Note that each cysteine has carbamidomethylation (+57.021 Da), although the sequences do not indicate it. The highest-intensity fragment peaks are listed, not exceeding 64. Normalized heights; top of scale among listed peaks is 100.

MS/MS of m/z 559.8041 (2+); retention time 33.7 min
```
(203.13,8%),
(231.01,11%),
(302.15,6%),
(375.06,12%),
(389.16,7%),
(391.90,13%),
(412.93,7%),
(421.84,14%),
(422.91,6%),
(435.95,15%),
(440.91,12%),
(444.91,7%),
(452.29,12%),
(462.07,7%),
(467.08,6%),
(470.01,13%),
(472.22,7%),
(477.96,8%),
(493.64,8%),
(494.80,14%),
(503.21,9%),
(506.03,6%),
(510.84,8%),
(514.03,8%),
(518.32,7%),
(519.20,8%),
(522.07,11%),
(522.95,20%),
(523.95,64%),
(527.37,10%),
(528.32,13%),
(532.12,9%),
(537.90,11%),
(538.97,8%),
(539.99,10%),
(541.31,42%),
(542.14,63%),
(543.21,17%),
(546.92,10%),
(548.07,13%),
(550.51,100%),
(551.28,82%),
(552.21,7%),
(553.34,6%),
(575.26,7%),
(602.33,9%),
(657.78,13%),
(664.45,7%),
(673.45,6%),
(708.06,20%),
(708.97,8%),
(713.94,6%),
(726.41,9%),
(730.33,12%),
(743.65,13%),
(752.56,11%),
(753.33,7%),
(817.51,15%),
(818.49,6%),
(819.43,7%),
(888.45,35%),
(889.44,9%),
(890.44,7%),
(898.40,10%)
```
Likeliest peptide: MVASGAVNTLR - high
PTMs: none | Elemental formula: C46H83N15O15S | Calculated mass: 1117.5914 Da | Precursor error: +2.0 ppm | Bonds covered: 5 of 10 | Residues the ladder does not order: M1-V2, S4-G5, N8-R11
Annotation:
```
(203.13,8%) (a2),
(231.01,11%) (b2),
(302.15,6%) (b3),
(375.06,12%) (unassigned),
(389.16,7%) (unassigned),
(391.90,13%) (unassigned),
(412.93,7%) (unassigned),
(421.84,14%) (unassigned),
(422.91,6%) (unassigned),
(435.95,15%) (unassigned),
(440.91,12%) (unassigned),
(444.91,7%) (y9^2+),
(452.29,12%) (unassigned),
(462.07,7%) (unassigned),
(467.08,6%) (unassigned),
(470.01,13%) (unassigned),
(472.22,7%) (unassigned),
(477.96,8%) (unassigned),
(493.64,8%) (unassigned),
(494.80,14%) (unassigned),
(503.21,9%) (y4),
(506.03,6%) (unassigned),
(510.84,8%) (unassigned),
(514.03,8%) (unassigned),
(518.32,7%) (unassigned),
(519.20,8%) (unassigned),
(522.07,11%) (unassigned),
(522.95,20%) (unassigned),
(523.95,64%) (unassigned),
(527.37,10%) (unassigned),
(528.32,13%) (unassigned),
(532.12,9%) (unassigned),
(537.90,11%) (unassigned),
(538.97,8%) (unassigned),
(539.99,10%) (unassigned),
(541.31,42%) (unassigned),
(542.14,63%) (unassigned),
(543.21,17%) (unassigned),
(546.92,10%) (unassigned),
(548.07,13%) (unassigned),
(550.51,100%) (prec-H2O^2+),
(551.28,82%) (unassigned),
(552.21,7%) (unassigned),
(553.34,6%) (unassigned),
(575.26,7%) (unassigned),
(602.33,9%) (y5),
(657.78,13%) (unassigned),
(664.45,7%) (unassigned),
(673.45,6%) (y6),
(708.06,20%) (unassigned),
(708.97,8%) (unassigned),
(713.94,6%) (unassigned),
(726.41,9%) (unassigned),
(730.33,12%) (b8 or y7),
(743.65,13%) (unassigned),
(752.56,11%) (unassigned),
(753.33,7%) (unassigned),
(817.51,15%) (y8),
(818.49,6%) (y8 iso1),
(819.43,7%) (unassigned),
(888.45,35%) (y9),
(889.44,9%) (y9 iso1),
(890.44,7%) (unassigned),
(898.40,10%) (unassigned)
```

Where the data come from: The proteins underwent trypsin digestion. Spectra were acquired by CID fragmentation. The fragment scans are low resolution (about ±0.5 m/z).